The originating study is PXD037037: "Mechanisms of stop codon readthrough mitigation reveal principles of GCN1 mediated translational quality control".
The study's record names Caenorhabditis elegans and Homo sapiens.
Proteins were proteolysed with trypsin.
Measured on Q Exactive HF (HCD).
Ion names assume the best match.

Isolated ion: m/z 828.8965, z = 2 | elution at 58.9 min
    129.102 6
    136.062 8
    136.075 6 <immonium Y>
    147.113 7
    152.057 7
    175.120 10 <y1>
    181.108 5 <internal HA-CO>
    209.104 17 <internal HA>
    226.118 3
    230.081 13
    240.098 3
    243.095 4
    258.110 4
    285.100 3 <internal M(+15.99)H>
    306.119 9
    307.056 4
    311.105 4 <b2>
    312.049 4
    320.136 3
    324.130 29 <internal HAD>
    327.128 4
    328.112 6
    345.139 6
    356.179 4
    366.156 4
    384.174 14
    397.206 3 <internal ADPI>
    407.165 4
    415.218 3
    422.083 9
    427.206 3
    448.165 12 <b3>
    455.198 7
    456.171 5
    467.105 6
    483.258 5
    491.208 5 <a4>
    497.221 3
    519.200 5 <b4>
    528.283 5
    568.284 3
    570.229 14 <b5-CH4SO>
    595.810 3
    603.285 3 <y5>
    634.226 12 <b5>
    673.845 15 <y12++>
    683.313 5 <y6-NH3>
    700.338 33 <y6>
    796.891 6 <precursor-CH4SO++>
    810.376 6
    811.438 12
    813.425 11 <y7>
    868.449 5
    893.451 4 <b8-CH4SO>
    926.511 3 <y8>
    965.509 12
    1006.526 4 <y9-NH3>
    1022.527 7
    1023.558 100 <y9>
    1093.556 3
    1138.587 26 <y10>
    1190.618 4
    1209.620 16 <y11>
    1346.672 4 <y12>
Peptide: YM(+15.99)HADPILPNANER
Est. probability: 0.99
Not ruled out: none
Modified residues: oxidation on M2; Calculated monoisotopic mass: 1655.7726 Da; Mass error: +3.5 ppm; Share of listed intensity explained: 62%; Protein: Secreted protein (CELE_T27E7.1, O45855); Residues: 99-112; Protein's organism: Caenorhabditis elegans; Measured neutral mass: 1655.778 Da; Residues the ladder does not order: Y1-M2, N10-E13